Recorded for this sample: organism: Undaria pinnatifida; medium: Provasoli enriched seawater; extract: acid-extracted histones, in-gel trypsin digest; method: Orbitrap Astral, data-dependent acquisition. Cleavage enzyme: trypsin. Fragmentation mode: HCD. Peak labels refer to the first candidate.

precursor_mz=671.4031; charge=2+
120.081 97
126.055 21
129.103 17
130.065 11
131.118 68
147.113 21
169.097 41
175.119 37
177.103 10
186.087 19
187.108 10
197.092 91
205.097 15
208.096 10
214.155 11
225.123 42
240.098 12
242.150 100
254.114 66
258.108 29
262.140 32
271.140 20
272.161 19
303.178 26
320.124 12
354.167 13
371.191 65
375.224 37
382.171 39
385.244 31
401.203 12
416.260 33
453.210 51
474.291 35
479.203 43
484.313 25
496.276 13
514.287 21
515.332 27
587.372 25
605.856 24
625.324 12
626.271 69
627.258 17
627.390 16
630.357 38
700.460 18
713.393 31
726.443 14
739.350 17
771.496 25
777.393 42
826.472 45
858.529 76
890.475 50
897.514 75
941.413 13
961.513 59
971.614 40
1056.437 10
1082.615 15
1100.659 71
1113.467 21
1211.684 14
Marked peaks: y1 = 147.11; y2 = 262.14; y3 = 375.22; y4 = 474.29; y5 = 587.37; y6 = 700.46; y7 = 771.50; y8 = 858.53; y9 = 971.61; y10 = 1100.66; b2 = 242.15; b3 = 371.19; y1-H2O = 129.10; y11-NH3 = 1211.68; y11-H2O^2 = 605.86; b2-NH3 = 225.12; b3-NH3 = 354.17; b6-NH3 = 625.32; a2 = 214.16; int(ISA) = 272.16; int(ISAL) = 385.24; int(EISA) = 401.20
Sequence: IQEISALLVIDK - firm, 99%
PTMs: none; Chemical formula: C61H108N14O19; Calculated monoisotopic mass: 1340.7915 Da; Explained intensity: 35%; Backbone bonds with an ion: 10 of 11; Order taken from the database: I1-Q2